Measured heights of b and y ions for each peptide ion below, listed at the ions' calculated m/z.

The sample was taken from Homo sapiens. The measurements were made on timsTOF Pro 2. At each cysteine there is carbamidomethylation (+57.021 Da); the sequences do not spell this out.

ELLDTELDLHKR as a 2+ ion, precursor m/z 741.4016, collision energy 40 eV
243.134 50 b2+
303.214 100 y2+
356.218 68 b3+
440.273 48 y3+
553.357 46 y4+
668.384 66 y5+
701.335 32 b6+
781.468 71 y6+
814.419 71 b7+
910.510 42 y7+
929.446 54 b8+
1011.558 88 y8+
1042.530 27 b9+
1126.585 98 y9+
1239.669 84 y10+
1307.684 81 b11+

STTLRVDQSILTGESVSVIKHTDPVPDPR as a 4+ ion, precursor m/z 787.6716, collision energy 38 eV
272.172 41 y2+
494.757 100 b9++
551.299 64 b10++
680.373 36 y6+
730.896 52 y13++
888.468 63 y16++
901.474 13 b8+
1024.045 59 y19++
1101.590 24 b10+

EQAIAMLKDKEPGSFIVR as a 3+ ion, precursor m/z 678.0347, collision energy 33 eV
329.146 31 b3+
388.227 70 y7++
442.230 83 b4+
513.267 34 b5+
516.795 100 y9++
534.340 38 y4+
574.309 64 y10++
621.372 30 y5+
629.329 62 b11++
638.356 56 y11++
644.307 94 b6+
677.855 46 b12++
678.393 23 y6+
694.898 41 y12++
757.391 52 b7+
760.419 39 y13++
775.446 99 y7+
795.937 65 y14++
852.479 59 y15++
885.486 33 b8+
887.998 65 y16++
904.489 58 y8+
1032.584 33 y9+
1128.608 34 b10+
1147.611 13 y10+
1257.651 66 b11+
1388.790 24 y12+

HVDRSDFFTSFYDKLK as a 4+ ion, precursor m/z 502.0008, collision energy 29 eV
237.135 47 b2+
333.695 81 y5++
352.162 33 b3+
355.664 97 b6++
429.199 100 b7++
501.269 89 y8++
502.733 66 b8++
503.319 59 y4+
508.263 39 b4+
553.257 72 b9++
596.773 71 b10++
666.382 86 y5+
670.307 40 b11++
710.322 47 b6+
813.451 50 y6+
827.417 69 y13++
857.390 66 b7+
900.483 81 y7+
1004.458 37 b8+

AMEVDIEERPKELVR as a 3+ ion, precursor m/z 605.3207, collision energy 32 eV
203.085 60 b2+
332.127 49 b3+
387.271 43 y3+
431.196 55 b4+
449.285 25 y7++
513.806 29 y8++
578.328 36 y9++
634.870 39 y10++
692.383 33 y11++
741.462 27 y6+
741.917 79 y12++
806.439 100 y13++
871.959 33 y14++

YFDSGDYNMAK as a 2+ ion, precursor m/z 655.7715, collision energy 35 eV
218.150 16 y2+
311.139 12 b2+
349.190 13 y3+
426.166 19 b3+
463.233 29 y4+
513.198 11 b4+
570.219 20 b5+
626.297 20 y5+
685.246 12 b6+
741.324 21 y6+
798.345 28 y7+
848.310 15 b7+
885.377 45 y8+
962.353 11 b8+
1000.404 100 y9+
1147.472 11 y10+

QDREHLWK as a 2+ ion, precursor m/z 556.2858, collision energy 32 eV
333.192 65 y2+
446.276 97 y3+
529.237 87 b4+
583.335 72 y4+
666.295 94 b5+
712.378 62 y5+
779.379 100 b6+
868.479 26 y6+
965.459 30 b7+
983.506 40 y7+

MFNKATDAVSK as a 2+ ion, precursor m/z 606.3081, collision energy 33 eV
404.250 100 y4+
620.325 79 y6+
691.362 46 y7+
693.339 65 b6+
808.366 9 b7+
819.457 88 y8+
879.403 90 b8+
933.500 60 y9+
978.471 33 b9+
1065.503 65 b10+
1080.568 40 y10+

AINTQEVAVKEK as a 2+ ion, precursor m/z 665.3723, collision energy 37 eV
404.250 32 y3+
503.319 8 y4+
574.356 58 y5+
657.320 58 b6+
673.424 59 y6+
756.389 48 b7+
802.467 85 y7+
827.426 34 b8+
926.494 87 b9+
930.525 100 y8+
1031.573 44 y9+
1145.616 48 y10+

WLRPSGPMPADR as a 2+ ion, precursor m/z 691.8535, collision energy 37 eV
456.272 100 b3+
686.329 55 y6+
697.378 93 b6+
925.471 10 b8+
927.435 53 y9+
1208.588 96 b11+

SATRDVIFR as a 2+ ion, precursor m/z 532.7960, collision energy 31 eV
322.187 48 y2+
416.225 75 b4+
435.271 91 y3+
531.252 100 b5+
534.340 69 y4+
630.321 64 b6+
649.367 84 y5+
743.405 79 b7+
890.473 64 b8+
906.516 61 y7+

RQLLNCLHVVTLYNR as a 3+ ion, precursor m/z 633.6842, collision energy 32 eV
393.208 42 b6++
398.251 25 b3+
449.750 26 b7++
452.225 32 y3+
501.280 53 y8++
511.335 32 b4+
518.279 76 b8++
565.309 51 y4+
567.814 70 b9++
617.348 81 b10++
625.378 33 b5+
637.837 63 y10++
666.357 37 y5+
667.872 42 b11++
765.425 100 y6+
785.409 81 b6+
864.494 97 y7+
871.972 48 y14++
898.493 49 b7+
1001.553 26 y8+
1035.552 29 b8+
1114.637 5 y9+
1388.710 31 y11+

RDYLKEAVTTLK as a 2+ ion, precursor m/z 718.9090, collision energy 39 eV
260.197 86 y2+
462.292 100 y4+
548.283 63 b4+
632.398 11 y6+
676.378 18 b5+
805.420 24 b6+
876.457 60 b7+
889.535 38 y8+
975.526 52 b8+
1177.621 56 b10+
1290.705 56 b11+

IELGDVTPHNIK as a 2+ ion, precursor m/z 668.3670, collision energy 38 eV
243.134 42 b2+
260.197 26 y2+
356.218 39 b3+
374.240 34 y3+
413.239 45 b4+
511.299 28 y4+
528.266 17 b5+
608.352 75 y5+
627.335 30 b6+
709.399 100 y6+
728.383 20 b7+
808.468 38 y7+
825.435 18 b8+
923.495 48 y8+
962.494 20 b9+
980.516 21 y9+
1093.600 88 y10+
1189.621 20 b11+
1222.643 22 y11+